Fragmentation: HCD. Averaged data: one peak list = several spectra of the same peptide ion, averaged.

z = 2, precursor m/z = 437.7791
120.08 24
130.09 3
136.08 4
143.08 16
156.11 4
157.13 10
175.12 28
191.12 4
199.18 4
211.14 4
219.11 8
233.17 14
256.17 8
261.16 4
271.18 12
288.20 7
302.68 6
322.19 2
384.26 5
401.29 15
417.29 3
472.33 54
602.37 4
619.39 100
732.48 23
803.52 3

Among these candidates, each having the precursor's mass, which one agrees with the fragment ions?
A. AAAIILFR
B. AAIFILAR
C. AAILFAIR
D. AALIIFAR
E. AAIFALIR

AAIFALIR, labeled E. How many b and y ions match? 5 for A, 7 for B, 7 for C, 6 for D and 9 for E.

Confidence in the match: 99%
Annotated peaks:
  120.08 Imm-F
  143.08 b2
  175.12 y1
  191.12 int. FA-CO
  219.11 int. FA
  233.17 int. IF-CO
  256.17 b3
  261.16 int. IF
  271.18 y2-NH3
  288.20 y2
  384.26 y3-NH3
  401.29 y3
  472.33 y4
  602.37 y5-NH3
  619.39 y5
  732.48 y6
  803.52 y7